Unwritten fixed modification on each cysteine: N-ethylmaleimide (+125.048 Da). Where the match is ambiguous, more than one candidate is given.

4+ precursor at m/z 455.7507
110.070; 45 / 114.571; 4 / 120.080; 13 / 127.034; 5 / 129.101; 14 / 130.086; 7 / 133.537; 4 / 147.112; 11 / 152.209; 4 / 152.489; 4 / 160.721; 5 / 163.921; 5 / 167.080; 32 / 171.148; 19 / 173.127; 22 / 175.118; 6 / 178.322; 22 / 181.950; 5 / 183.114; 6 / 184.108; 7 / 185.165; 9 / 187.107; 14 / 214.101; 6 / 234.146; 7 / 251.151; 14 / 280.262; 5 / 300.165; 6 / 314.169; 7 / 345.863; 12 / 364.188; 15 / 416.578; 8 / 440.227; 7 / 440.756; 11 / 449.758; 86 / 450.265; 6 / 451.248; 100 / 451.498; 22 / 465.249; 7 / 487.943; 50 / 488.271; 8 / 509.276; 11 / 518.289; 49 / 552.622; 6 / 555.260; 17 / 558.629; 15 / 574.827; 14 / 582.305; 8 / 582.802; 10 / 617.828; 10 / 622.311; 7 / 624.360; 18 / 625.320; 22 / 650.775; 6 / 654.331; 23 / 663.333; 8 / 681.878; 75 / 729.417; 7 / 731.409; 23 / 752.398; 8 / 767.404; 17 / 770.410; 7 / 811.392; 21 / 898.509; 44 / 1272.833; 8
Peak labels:
  451.248 precursor-H2O^4
  449.758 y8^2
  681.878 y12^2
  487.943 y13^3
  518.289 y9^2
  110.070 immonium H
  898.509 y8
  654.331 b6-H2O
  731.409 y13^2
  451.498 precursor-NH3^4
  624.360 y11^2
  555.260 b5-H2O
  767.404 b7-H2O
  558.629 b15^3
  574.827 y10^2
  251.151 LH internal
  129.101 y1-H2O
  187.107 VS internal
  345.863 y9^3
  147.112 y1
  440.756 y8-H2O^2
  509.276 y9-H2O^2
  416.578 y11^3
  130.086 y1-NH3
  234.146 y2
  440.227 b4-H2O
  314.169 VVD internal
Proposed peptide: QMVVDVLHPTRPNVSK
Estimated probability: 0.99
Alternative assignments: nothing close
Calculated mass: 1818.9774 Da; Precursor error: -2.1 ppm; Explained intensity: 67%; Cleavages seen: 8 of 15; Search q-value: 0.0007; Measured neutral mass: 1818.974 Da

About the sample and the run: Species listed for the study: Yarrowia lipolytica and Rhodotorula toruloides. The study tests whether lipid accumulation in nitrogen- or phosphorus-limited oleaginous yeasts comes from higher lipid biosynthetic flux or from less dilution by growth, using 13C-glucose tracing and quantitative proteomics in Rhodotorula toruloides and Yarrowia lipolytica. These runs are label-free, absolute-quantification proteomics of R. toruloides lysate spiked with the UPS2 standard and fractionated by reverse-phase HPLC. Sample conditions: strain: IFO0880; material: cells; method: label-free data-dependent acquisition, Orbitrap Fusion Lumos. Digest: trypsin. Fragmented using HCD.